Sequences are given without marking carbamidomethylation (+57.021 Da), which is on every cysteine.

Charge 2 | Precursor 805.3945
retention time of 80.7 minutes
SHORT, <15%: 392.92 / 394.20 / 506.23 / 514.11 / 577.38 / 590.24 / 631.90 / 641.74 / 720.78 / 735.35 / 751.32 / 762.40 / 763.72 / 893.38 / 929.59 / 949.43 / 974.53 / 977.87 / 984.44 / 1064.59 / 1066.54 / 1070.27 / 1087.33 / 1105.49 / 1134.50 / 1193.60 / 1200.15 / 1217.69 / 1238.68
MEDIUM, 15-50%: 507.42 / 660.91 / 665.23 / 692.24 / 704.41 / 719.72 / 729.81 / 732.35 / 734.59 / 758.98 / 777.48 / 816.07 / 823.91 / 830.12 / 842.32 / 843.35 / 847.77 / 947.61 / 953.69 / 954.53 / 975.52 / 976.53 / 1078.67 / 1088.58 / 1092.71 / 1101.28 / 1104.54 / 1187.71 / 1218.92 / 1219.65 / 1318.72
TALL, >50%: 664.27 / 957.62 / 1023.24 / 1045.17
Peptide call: YEVDQQIQ[Deamidated]VLMDK
Posterior probability: 70%
Other candidates: another sequence or form - 30%
Precursor neutral mass: 1608.774 Da
Annotated peaks: {"y7": 847.77, "y6": 734.59, "b4": 507.42, "y8": 975.52, "b9": 1104.54, "y10": 1218.92, "b10": 1217.69, "b9+i": 1105.49}

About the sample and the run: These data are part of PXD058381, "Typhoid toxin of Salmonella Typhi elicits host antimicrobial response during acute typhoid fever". This one is from Homo sapiens. Digest: trypsin. Measured on LTQ Orbitrap Elite (CID). Expect fragment mass errors of up to 0.5 m/z.